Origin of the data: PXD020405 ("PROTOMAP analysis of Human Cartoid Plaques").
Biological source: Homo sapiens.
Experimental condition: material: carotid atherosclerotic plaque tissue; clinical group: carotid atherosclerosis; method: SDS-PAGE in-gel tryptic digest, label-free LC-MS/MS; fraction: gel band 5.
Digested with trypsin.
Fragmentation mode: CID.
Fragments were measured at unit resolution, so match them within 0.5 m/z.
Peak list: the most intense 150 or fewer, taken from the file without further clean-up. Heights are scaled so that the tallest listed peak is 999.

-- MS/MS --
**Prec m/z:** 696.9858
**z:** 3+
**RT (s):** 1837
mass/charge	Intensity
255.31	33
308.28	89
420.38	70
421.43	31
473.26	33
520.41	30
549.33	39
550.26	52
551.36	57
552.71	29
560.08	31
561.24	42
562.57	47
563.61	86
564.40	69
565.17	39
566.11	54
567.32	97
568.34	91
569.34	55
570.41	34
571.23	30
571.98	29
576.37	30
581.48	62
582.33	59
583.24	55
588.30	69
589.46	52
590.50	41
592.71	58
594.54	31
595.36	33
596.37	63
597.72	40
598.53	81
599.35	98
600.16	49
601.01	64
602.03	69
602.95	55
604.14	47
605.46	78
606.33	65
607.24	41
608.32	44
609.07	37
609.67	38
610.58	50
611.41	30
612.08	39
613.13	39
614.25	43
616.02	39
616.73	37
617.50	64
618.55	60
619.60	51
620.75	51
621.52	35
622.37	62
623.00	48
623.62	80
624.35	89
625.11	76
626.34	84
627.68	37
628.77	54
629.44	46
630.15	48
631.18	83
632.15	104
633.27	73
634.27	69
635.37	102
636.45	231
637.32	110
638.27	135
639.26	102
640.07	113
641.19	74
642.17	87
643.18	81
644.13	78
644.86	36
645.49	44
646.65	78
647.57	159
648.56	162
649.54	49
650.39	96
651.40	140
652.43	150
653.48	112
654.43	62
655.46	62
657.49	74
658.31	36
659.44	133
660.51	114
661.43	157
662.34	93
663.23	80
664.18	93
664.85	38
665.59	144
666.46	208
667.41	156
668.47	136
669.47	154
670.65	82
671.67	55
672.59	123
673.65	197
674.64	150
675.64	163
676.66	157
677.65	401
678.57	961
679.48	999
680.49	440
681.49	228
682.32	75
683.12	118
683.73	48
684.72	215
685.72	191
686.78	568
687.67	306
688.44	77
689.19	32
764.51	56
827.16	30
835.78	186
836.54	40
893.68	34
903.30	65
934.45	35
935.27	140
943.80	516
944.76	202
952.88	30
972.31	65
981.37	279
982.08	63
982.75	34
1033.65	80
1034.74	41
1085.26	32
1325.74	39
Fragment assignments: [(588.30, "b5"), (636.45, "y12^2+ or y6"), (686.78, "y13^2+"), (764.51, "y7"), (835.78, "b15^2+"), (943.80, "b17^2+"), (981.37, "y18^2+")]
Sequence: KGVC[+71.0371]EETSGAYEKTDTDGK (prob. 60%)
Measured neutral mass: 2087.936 Da